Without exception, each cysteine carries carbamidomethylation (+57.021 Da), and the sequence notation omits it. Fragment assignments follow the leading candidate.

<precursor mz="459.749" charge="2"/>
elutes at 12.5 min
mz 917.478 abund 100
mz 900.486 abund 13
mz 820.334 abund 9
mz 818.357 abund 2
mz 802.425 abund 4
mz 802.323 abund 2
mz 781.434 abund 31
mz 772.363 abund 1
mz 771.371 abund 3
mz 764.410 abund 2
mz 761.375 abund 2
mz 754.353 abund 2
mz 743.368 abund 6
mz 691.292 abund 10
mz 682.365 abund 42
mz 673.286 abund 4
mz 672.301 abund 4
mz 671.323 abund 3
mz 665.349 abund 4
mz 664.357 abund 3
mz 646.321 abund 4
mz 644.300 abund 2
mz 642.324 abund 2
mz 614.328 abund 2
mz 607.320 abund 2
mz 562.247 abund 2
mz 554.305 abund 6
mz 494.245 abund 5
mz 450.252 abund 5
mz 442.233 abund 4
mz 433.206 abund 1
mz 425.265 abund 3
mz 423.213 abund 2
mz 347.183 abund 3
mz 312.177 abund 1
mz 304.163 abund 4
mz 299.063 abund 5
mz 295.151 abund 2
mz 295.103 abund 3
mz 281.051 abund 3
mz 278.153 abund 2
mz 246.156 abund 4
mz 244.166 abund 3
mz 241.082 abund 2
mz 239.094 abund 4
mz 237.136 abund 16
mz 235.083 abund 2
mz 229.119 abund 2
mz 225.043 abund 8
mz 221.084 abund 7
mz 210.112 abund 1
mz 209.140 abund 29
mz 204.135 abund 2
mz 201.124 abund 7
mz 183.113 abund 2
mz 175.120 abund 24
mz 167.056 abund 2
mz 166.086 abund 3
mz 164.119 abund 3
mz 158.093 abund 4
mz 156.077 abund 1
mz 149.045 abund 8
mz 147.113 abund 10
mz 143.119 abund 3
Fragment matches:
mz,ion
175.120,y1 +R
312.177,y2 +H
425.265,y3 +L
554.305,y4 +E
682.365,y5 +Q
781.434,y6 +V
237.136,b2 +HV
494.245,b4 +QE
607.320,b5 +L
304.163,b5++
158.093,y1-NH3
295.151,y2-NH3
664.357,y5-H2O
665.349,y5-NH3
764.410,y6-NH3
347.183,b3-H2O
209.140,a2
Call: HVQELHR (prob. 99%)
PTMs: none
Molecular formula: C39H63N15O11
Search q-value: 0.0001
Species: Homo sapiens
Neutral mass: 917.483 Da
Order taken from the database: none

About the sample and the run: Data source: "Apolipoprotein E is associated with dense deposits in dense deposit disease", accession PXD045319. Sample: Homo sapiens. FFPE kidney sections; glomeruli laser-microdissected, heat-extracted in Tris/zwittergent, reduced (TCEP), alkylated, trypsin/LysC digested; nanoLC C18 80-min gradient, DDA on Orbitrap Exploris 480 or Q Exactive HF. Experimental condition: material: laser-microdissected glomeruli (FFPE kidney biopsy); clinical group: dense deposit disease. Digest: trypsin.